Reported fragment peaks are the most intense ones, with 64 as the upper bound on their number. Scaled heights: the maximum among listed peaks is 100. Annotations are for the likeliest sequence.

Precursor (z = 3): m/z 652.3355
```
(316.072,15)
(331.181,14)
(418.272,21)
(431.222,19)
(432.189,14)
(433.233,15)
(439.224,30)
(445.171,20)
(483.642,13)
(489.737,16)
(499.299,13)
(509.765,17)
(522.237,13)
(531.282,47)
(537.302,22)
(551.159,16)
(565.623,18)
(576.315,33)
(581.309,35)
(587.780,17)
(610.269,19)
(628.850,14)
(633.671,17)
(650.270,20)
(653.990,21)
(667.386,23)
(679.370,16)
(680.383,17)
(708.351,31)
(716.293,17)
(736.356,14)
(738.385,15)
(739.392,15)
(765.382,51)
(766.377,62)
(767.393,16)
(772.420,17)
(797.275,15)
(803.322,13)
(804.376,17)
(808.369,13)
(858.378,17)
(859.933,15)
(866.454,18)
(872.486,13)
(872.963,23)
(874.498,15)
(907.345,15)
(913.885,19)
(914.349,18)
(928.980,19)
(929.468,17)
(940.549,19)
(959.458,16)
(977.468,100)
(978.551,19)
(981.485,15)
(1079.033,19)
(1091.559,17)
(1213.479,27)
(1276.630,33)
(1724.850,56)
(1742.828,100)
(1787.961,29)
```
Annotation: y4 at 531.28, y6 +SF at 765.38, y8 +PD at 977.47, y10 +WL at 1276.63, y14 at 1742.83, b6 at 679.37, b7(2+) +W at 433.23, b8 +L at 978.55, y7-17(2+) at 432.19, y8-18 at 959.46, y14-18 at 1724.85, b6-18(2+) at 331.18
Sequence: VITDIHWLPDSFEINR (very likely)
PTMs: none; Monoisotopic mass: 1953.9949 Da; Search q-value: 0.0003; Species: Mus musculus; Observed mass: 1953.985 Da

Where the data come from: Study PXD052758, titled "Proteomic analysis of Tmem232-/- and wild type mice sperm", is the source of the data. Taxonomy: Mus musculus. Experimental condition: material: sperm from caudal epididymis; time: 8 weeks old; multiplexed genotypes: Tmem232 knockout and wild type. The proteins had been digested by trypsin. What were the spectra measured on? timsTOF Pro. Peaks come from MaxQuant's processed lists, in which most multiply charged fragments are given as 1+.